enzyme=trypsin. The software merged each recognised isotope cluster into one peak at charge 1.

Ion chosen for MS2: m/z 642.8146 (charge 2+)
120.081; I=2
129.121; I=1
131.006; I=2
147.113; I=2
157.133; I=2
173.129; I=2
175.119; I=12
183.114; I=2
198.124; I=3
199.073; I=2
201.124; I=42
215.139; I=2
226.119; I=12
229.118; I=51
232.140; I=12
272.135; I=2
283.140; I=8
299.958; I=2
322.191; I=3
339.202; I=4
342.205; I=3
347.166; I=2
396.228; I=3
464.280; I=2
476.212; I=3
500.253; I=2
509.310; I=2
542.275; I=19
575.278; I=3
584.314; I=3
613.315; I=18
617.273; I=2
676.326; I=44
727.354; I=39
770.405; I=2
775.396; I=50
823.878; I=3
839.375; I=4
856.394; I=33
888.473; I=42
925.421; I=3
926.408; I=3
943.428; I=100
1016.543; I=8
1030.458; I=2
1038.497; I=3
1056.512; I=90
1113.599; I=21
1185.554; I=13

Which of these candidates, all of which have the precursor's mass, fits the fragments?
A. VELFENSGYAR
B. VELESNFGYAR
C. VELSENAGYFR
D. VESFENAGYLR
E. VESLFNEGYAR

Answer: C, VELSENAGYFR.

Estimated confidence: 0.99
Annotation:
imm(F) 120.081
y(1) 175.119
a(2) 201.124
b(2) 229.118
y(2) 322.191
b(3) 342.205
y(4) 542.275
y(5) 613.315
y(6) 727.354
y(7)-NH3 839.375
y(7) 856.394
y(8)-H2O 925.421
y(8)-NH3 926.408
y(8) 943.428
y(9)-H2O 1038.497
y(9) 1056.512
y(10) 1185.554